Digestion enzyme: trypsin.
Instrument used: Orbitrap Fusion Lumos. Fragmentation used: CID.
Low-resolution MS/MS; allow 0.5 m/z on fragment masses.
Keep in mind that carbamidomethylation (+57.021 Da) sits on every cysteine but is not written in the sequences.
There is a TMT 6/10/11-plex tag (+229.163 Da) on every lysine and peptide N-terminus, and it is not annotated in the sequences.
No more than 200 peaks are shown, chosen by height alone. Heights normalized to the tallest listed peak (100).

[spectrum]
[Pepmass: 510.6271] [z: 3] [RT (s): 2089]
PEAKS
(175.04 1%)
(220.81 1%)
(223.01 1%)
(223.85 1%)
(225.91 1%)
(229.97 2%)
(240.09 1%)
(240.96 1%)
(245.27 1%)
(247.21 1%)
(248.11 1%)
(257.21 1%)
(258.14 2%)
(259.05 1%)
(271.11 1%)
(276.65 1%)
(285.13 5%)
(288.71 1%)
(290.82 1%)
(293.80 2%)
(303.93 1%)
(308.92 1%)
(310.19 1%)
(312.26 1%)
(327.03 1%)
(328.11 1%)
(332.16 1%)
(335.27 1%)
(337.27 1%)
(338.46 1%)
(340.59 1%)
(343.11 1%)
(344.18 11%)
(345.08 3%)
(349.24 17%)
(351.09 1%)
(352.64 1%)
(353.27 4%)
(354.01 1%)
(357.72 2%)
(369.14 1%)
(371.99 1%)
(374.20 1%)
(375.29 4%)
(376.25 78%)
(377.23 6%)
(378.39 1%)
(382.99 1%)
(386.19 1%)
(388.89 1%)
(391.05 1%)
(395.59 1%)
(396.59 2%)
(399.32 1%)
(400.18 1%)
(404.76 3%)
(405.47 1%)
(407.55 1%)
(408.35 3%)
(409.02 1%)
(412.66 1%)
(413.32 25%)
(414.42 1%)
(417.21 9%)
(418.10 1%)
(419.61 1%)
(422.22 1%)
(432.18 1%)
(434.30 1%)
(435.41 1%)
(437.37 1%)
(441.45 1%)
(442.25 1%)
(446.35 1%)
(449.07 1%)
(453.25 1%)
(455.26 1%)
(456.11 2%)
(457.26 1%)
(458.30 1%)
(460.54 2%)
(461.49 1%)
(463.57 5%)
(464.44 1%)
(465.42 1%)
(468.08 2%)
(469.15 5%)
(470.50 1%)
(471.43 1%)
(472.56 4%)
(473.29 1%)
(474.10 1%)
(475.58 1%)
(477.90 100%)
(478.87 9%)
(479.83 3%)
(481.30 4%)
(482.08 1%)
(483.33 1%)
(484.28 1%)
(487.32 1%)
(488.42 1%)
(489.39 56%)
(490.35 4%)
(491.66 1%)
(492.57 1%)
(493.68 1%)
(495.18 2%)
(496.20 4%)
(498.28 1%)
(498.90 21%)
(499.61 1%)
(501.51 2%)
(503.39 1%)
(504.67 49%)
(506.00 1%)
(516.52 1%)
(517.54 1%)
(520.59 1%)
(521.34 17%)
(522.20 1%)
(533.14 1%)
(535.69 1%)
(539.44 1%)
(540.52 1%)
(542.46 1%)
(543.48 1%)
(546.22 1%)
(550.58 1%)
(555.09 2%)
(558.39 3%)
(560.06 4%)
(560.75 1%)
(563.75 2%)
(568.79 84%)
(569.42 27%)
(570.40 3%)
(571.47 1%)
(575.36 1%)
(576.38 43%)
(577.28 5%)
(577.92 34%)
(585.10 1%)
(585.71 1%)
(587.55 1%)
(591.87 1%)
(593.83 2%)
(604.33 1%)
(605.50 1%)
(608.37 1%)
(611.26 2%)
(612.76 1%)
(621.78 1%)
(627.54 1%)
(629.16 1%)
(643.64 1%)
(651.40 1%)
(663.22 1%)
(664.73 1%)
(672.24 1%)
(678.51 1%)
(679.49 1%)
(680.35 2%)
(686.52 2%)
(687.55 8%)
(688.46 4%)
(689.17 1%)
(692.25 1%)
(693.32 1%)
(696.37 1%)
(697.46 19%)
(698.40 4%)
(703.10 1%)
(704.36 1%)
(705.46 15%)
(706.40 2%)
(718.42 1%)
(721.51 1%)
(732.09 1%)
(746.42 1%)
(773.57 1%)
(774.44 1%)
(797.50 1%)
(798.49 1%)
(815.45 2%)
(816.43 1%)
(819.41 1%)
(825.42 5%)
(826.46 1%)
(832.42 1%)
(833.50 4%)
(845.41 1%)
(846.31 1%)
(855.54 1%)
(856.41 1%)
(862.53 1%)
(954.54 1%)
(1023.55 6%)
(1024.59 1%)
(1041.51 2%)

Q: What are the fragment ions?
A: 376.25 = y1, 489.39 = y2, 576.38 = y3, 705.46 = y4, 353.27 = y4++, 833.50 = y5, 417.21 = y5++, 481.30 = y6++, 593.83 = y8++, 344.18 = b1, 569.42 = b3, 697.46 = b4, 349.24 = b4++, 825.42 = b5, 477.90 = b6++, 521.34 = b7++, 577.92 = b8++, 558.39 = y3-H2O, 815.45 = y5-H2O, 408.35 = y5-H2O++, 680.35 = b4-NH3, 1023.55 = b7-H2O, 568.79 = b8-H2O++, 413.32 = a2 or b5++, 504.67 = p-H2O+++, 377.23 = y1 iso1, 490.35 = y2 iso1, 570.40 = b3 iso1, 577.28 = y3 iso1, 698.40 = b4 iso1, 706.40 = y4 iso1, 816.43 = y5-H2O iso1, 826.46 = b5 iso1, 1024.59 = b7-H2O iso1

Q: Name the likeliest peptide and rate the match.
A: NPQQQESLK
How sure: 99%

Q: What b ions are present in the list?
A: b1, b3, b4, b5, b6, b7 and b8.

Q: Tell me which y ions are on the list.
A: y1, y2, y3, y4, y5, y6 and y8.

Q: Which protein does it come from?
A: BAG family molecular chaperone regulator 2 (BAG2, O95816), residues 103 to 111.

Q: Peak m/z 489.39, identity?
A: The peak at m/z 489.39 comes from y2, that is, the last 2 residues (LK), charge 1+.